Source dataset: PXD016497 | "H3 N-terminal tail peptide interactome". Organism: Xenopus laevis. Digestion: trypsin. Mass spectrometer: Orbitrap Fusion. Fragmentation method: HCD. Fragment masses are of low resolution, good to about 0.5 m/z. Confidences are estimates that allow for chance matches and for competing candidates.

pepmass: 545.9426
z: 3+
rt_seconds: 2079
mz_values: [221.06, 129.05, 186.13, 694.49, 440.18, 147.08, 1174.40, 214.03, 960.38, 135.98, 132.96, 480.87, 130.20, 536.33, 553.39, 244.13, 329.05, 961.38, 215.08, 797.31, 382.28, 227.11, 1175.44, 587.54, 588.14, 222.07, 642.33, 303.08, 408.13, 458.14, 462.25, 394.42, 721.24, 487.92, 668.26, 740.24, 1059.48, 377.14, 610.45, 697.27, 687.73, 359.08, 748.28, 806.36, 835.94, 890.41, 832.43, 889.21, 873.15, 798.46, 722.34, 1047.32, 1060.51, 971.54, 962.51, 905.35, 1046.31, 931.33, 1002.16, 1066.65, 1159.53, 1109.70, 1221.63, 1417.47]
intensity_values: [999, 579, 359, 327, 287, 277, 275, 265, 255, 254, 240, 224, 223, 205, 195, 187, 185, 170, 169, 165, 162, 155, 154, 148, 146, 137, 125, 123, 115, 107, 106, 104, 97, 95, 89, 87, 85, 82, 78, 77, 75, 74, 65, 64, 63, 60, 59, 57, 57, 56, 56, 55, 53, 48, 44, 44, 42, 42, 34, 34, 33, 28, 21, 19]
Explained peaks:
147.08 y(1) +K
303.08 y(2) +R
440.18 y(3) +H
553.39 y(4) +I
668.26 y(5) +D
797.31 y(6) +E
960.38 y(7) +Y
480.87 y(7)++
1059.48 y(8) +V
1174.40 y(9) +D
587.54 y(9)++
694.49 y(11)++ +NV
462.25 b(4)
129.05 y(1)-H2O
536.33 y(4)-NH3
221.06 a(2)
135.98 Imm-Y
798.46 y(6) isotope
961.38 y(7) isotope
1060.51 y(8) isotope
1175.44 y(9) isotope
Top hit: TFNVDVYEDIHRK
Probability: 0.99
Competing matches: nothing close
Modified residues: none; Calculated mass: 1634.8053 Da; Precursor mass error: +0.4 ppm; Cleavages seen: 10 of 12; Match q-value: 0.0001; Stretches of unproven order: T1-F2, N3-V4